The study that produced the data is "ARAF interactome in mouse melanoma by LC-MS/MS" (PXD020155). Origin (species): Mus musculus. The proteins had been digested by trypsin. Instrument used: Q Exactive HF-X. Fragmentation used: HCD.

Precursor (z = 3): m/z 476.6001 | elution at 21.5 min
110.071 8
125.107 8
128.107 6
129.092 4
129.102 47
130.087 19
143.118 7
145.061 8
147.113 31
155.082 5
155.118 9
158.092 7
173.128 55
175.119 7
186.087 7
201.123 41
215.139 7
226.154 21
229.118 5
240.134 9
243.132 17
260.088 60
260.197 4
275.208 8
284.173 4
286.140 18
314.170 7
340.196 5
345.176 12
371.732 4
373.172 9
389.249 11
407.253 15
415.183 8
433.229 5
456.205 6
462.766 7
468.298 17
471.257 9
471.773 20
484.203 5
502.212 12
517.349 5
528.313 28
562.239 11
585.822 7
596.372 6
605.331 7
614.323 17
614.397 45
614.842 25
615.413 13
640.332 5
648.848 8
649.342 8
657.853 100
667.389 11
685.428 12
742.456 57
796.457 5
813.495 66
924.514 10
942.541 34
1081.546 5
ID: LSGDLEAGAPKNKK
Match probability: 0.99
Other possibilities: none in contention
Modified residues: none
Calculated monoisotopic mass: 1426.7780 Da
Precursor mass error: +0.3 ppm
Share of listed intensity explained: 79%
Bond coverage: 13 of 13
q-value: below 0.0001
Protein match: Treacle protein (Tcof1, O08784)
Location: 1190-1203
Protein's organism: Mus musculus
Neutral mass: 1426.778 Da
Residues whose order the peaks leave open: none
Identified fragments:
mz,ion
129.102,y1-H2O+
130.087,y1-NH3+
145.061,int(SG)
147.113,y1+
173.128,a2+
201.123,b2+
215.139,int(LE-CO)
226.154,int(PK)
229.118,int(DL)
240.134,b3-H2O+
243.132,int(LE)
260.088,int(SGD)
275.208,y2+
286.140,int(GDL)
314.170,int(LEA)
340.196,int(PKN)
345.176,a4+
371.732,y7++
373.172,b4+
389.249,y3+
407.253,y8++
415.183,int(GDLE)
462.766,y9-H2O++
471.773,y9++
517.349,y4+
528.313,y10++
585.822,y11++
605.331,y12-H2O++
614.397,y5+
648.848,y13-H2O++
649.342,y13-NH3++
657.853,y13++
685.428,y6+
742.456,y7+
796.457,y8-NH3+
813.495,y8+
924.514,y9-H2O+
942.541,y9+